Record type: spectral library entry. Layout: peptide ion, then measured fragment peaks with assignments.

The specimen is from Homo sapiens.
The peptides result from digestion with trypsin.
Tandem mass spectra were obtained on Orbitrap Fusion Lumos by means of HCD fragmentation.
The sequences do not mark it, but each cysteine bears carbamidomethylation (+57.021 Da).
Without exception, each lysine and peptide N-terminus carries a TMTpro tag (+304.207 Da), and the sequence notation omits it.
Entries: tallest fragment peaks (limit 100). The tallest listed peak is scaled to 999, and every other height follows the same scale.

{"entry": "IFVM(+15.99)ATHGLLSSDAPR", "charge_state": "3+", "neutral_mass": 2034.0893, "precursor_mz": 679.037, "mass": [110.071,120.081,167.093,175.119,178.400,178.404,178.410,178.416,195.087,211.119,239.114,255.145,272.172,290.161,305.214,308.172,332.721,343.209,374.240,390.304,406.239,417.296,418.299,419.258,451.320,458.236,514.815,515.316,519.806,526.778,528.810,532.342,537.372,537.809,545.268,546.813,550.389,551.805,557.323,560.811,565.367,577.303,577.803,578.311,580.816,589.322,599.868,613.865,614.367,631.867,632.300,636.441,637.362,645.863,646.366,651.414,652.035,654.338,657.704,658.039,664.436,670.406,670.908,673.368,686.838,702.406,702.907,710.347,745.384,747.472,777.408,777.909,809.909,811.471,814.953,815.452,818.510,846.951,847.453,858.468,882.508,897.480,901.547,905.484,905.987,908.492,915.489,919.557,938.485,940.993,965.545,983.555,1052.547,1153.595,1224.631,1307.669,1308.672,1407.736,1553.805,1554.810], "intensity": [448,39,28,101,40,291,968,46,112,36,41,173,112,33,54,47,41,708,59,56,130,59,219,27,73,29,32,33,41,226,43,69,41,37,87,74,47,45,215,60,340,28,35,72,28,197,62,87,88,50,335,129,38,66,82,31,81,29,155,467,410,30,58,54,33,29,40,40,377,114,32,45,31,93,50,80,130,41,75,229,99,41,86,30,48,55,999,170,45,36,60,120,383,120,78,112,116,43,35,58], "ann": ["imm(H)","imm(F)","internal-HG-CO","y1","","","","","internal-HG","internal-TH-CO","internal-TH","y2-NH3","y2","","whole tag","internal-HGL","","y3","","a1","","","b1","","","y4","","","","y10²⁺","","","a2","","y5","","","b7-H2O²⁺","","b7²⁺","b2","y11²⁺","y11²⁺ iso1","","","b8²⁺","","","","","y6","a3","","b9²⁺","b9²⁺ iso1","","","","precursor-CH4SO³⁺","","b3","","","precursor-NH3³⁺","","b10²⁺","b10²⁺ iso1","","y7","b4-CH4SO","","","","b4","","","b5-CH4SO","b13²⁺","b13²⁺ iso1","y8","b5","y9-H2O","","","","","y9","b6-CH4SO","","","b6-H2O","b6","y10","y11","y12","y13-CH4SO","y13-CH4SO iso1","","y15-CH4SO","y15-CH4SO iso1"]}
P(correct): 99%

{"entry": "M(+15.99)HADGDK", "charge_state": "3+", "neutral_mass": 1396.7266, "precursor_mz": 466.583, "mass": [110.071,141.066,145.061,159.076,173.056,178.403,178.410,181.108,187.071,209.103,222.157,226.629,230.170,233.180,236.154,241.165,248.154,248.659,249.161,249.647,263.159,272.156,273.164,276.216,280.659,281.161,284.680,294.656,295.158,298.678,305.214,306.119,316.679,320.199,322.241,324.130,330.677,342.679,356.191,360.257,384.702,388.190,388.252,388.288,417.242,433.211,434.188,436.243,439.248,442.216,445.250,451.320,452.250,464.743,471.300,473.750,474.214,496.179,497.316,515.269,525.311,547.268,551.237,551.286,551.787,552.790,556.258,561.315,566.348,577.798,580.807,586.308,586.805,587.304,588.809,589.310,596.348,619.304,621.311,622.311,623.369,692.388,711.375,720.385,737.393,738.396,775.373,791.423,809.433,883.423,901.433,929.746,946.491,947.423,1011.460,1013.460,1019.480,1023.500,1025.497,1029.528], "intensity": [573,40,17,28,24,38,352,18,46,46,19,26,90,26,122,16,22,17,452,48,450,19,17,26,30,999,28,21,603,97,167,20,69,17,19,33,62,36,357,65,66,102,470,74,21,19,16,56,51,122,270,405,484,18,46,121,21,29,60,66,177,22,16,15,22,61,14,37,140,15,21,23,66,85,48,165,22,22,18,27,486,15,63,34,15,563,18,23,224,55,20,21,30,17,31,40,19,28,25,19], "ann": ["imm(H)","","","","","","","","","","","","","","","","","","","","","","","","","","","","b2²⁺","","whole tag","","","","","internal-HAD","b3²⁺","","","","","b4²⁺","","","","","","","","","precursor-CH4SO³⁺","y1","b1","y6-H2O²⁺","","y6²⁺","b6²⁺","","","","b2-CH4SO","","","","","","","a2","y2","","","","","","","b2","b3-CH4SO","","","","y3","","b4-CH4SO","y4-H2O","","y4","b4","y5-H2O","y5","b6-CH4SO","","","y6","b6","","","","","",""]}
P(correct): 99%

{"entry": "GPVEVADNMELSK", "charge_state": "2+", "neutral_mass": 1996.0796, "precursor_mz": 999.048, "mass": [110.071,111.004,155.162,169.134,178.402,178.408,197.128,230.170,232.176,233.180,258.156,305.214,312.155,323.225,362.236,373.171,388.288,413.203,418.298,419.258,451.320,470.223,475.319,530.362,538.352,541.298,556.315,558.357,567.294,569.293,570.796,580.304,588.403,588.806,589.306,629.337,638.342,638.840,651.437,658.340,687.400,751.952,779.396,779.892,780.479,785.464,786.468,790.461,822.442,841.484,857.506,911.520,929.608,929.671,954.573,966.017,967.026,972.532,978.543,990.043,990.540,990.720,1013.852,1025.560,1044.551,1086.575,1140.589,1158.587,1159.603,1176.605,1177.613,1211.625,1217.617,1228.670,1257.661,1275.676,1276.677,1293.686,1310.692,1346.656,1421.728,1439.730,1459.740,1546.770,1579.866,1635.860,1692.872,1765.908,1771.907,1777.922,1819.919,1820.861,1822.089,1822.931,1834.950,1835.948,1836.950,1839.956,1841.967,1990.453], "intensity": [39,24,18,29,19,999,22,109,18,39,28,76,52,25,77,20,17,17,23,26,117,21,19,31,112,17,18,59,21,16,20,29,21,18,28,18,24,32,61,27,125,16,20,27,34,17,112,48,15,31,35,31,18,19,25,24,118,107,46,45,69,17,17,85,29,49,50,17,24,40,75,61,43,24,21,56,76,18,52,90,39,53,55,27,21,44,16,16,28,33,15,27,57,19,31,86,118,70,163,15], "ann": ["","","","","","","","","","","","whole tag","","","b1","","","","","","y1","","","a3","y2","","","b3","","","y7²⁺","","","","","","","","y3","","b4","","","","y4","","b5","","","","b6","y5","","","","","","b7","","precursor-H2O²⁺","precursor-NH3²⁺","","","y6","","b8","y7","","","","","y8","b9","","","","","","y9","b10","y10-H2O","y10","b11","b12","","y12","","","","","","","","","","","","","",""]}
P(correct): 99%